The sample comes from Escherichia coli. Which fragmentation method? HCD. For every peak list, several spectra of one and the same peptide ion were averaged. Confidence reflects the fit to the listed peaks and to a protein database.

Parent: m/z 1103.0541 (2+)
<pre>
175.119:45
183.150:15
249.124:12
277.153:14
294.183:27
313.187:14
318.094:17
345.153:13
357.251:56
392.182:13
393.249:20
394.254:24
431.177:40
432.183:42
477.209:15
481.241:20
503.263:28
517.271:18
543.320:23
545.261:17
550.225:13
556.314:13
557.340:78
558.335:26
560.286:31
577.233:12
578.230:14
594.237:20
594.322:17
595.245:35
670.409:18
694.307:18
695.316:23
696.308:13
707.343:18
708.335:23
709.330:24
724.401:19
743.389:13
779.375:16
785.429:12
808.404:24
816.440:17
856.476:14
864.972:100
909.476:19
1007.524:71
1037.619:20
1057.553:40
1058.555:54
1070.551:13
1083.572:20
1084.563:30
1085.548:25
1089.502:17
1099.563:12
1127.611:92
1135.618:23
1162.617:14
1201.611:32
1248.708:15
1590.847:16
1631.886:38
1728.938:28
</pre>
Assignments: 357.251 [y3 +PLK] | 724.401 [y6 +YGF] | 1007.524 [y9 +PGE] | 1135.618 [y10 +K] | 1248.708 [y11 +I] | 1631.886 [y15] | 816.440 [y15^2+] | 1728.938 [y16 +P] | 864.972 [y16^2+] | 694.307 [b7-CH4SO] | 313.187 [internal AQI] | 481.241 [internal PPSAQ] | 594.322 [internal PPSAQI]
Peptide matches:
#1 M[+15.9949]TNNPPSAQIKPGEYGFPLK 0.60
#2 M[+15.9949]TNNPPSAQIKPGEYGFPIK 0.25